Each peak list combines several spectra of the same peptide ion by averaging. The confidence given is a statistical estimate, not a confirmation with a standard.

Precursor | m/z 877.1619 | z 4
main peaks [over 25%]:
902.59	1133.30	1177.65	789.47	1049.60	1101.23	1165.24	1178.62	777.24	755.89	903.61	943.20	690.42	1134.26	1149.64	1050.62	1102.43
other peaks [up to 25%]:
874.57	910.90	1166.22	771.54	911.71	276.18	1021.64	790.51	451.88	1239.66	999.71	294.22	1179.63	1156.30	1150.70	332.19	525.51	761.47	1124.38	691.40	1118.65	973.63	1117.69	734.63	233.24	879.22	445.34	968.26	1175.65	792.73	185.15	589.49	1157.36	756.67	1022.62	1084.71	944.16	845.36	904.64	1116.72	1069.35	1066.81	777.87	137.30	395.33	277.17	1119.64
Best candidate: FRC[Carbamidomethyl]PEVLFQPSM[Oxidation]IGM[Oxidation]EAAGIHETTYNSIM[Oxidation]K
Probability: 0.90
Monoisotopic mass: 3504.6186 Da | Intensity explained: 59% | Bond coverage: 12 of 29
Interpreted peaks: 294.22: y2, 771.54: y6, 973.63: y8, 1239.66: y10, 943.20: y17²⁺, 999.71: y18²⁺, 1116.72: y20²⁺, 1165.24: y21²⁺, 777.24: y21³⁺, 690.42: b5, 789.47: b6, 395.33: b6²⁺, 902.59: b7, 451.88: b7²⁺, 1049.60: b8, 525.51: b8²⁺, 1177.65: b9, 589.49: b9²⁺, 1156.30: y21-H2O²⁺, 761.47: a6, 874.57: a7, 1021.64: a8, 1149.64: a9, 276.18: y2-H2O or a2, 691.40: b5+i, 790.51: b6+i, 903.61: b7+i, 1050.62: b8+i, 1178.62: b9+i

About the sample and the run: The sample derives from Zea mays. Fragmented by HCD. Fragment m/z values are accurate only to about 0.5.